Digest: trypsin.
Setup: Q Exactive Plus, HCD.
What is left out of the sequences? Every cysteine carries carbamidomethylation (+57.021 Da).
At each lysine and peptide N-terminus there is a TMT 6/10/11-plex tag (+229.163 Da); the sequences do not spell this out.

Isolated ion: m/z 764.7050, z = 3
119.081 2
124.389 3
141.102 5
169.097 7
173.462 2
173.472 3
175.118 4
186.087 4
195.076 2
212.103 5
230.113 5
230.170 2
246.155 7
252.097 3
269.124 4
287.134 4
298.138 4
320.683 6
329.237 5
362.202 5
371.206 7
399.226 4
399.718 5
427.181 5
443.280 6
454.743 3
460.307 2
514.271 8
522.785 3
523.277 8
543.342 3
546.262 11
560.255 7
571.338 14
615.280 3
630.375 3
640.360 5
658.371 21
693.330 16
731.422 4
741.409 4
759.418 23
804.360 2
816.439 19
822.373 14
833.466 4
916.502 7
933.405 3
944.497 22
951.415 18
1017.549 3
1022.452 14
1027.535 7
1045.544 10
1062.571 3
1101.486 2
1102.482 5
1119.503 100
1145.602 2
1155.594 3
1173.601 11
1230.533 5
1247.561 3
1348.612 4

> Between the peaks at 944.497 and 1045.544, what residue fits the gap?
That is a gap of 101.047, so it matches threonine (T) (residue mass 101.048).

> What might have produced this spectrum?
VNQSTGQTQPAEEFGNEAR [almost certain]

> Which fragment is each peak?
m/z 175.12: y1
m/z 246.16: y2
m/z 546.26: y5
m/z 693.33: y6
m/z 822.37: y7
m/z 951.42: y8
m/z 1022.45: y9
m/z 1119.50: y10
m/z 560.26: y10²⁺
m/z 1247.56: y11
m/z 1348.61: y12
m/z 329.24: b1
m/z 443.28: b2
m/z 571.34: b3
m/z 658.37: b4
m/z 759.42: b5
m/z 816.44: b6
m/z 944.50: b7
m/z 1045.54: b8
m/z 1173.60: b9
m/z 804.36: y7-H2O
m/z 933.41: y8-H2O
m/z 1101.49: y10-H2O
m/z 1102.48: y10-NH3
m/z 1230.53: y11-NH3
m/z 615.28: y11-H2O²⁺
m/z 640.36: b4-H2O
m/z 741.41: b5-H2O
m/z 1027.54: b8-H2O
m/z 1155.59: b9-H2O
m/z 543.34: a3
m/z 630.38: a4
m/z 731.42: a5
m/z 916.50: a7
m/z 1017.55: a8
m/z 1145.60: a9
m/z 141.10: int(PA-CO)
m/z 169.10: int(PA)
m/z 186.09: int(GQ)
m/z 212.10: int(QT-H2O)
m/z 230.11: int(QT)
m/z 269.12: int(TGQ-H2O)
m/z 287.13: int(TGQ)
m/z 298.14: int(PAE)
m/z 427.18: int(PAEE)
m/z 230.17: tag ion

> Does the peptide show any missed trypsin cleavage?
No missed sites.

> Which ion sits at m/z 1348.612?
m/z 1348.612 = y12; the last 12 residues (TQPAEEFGNEAR), charge 1+.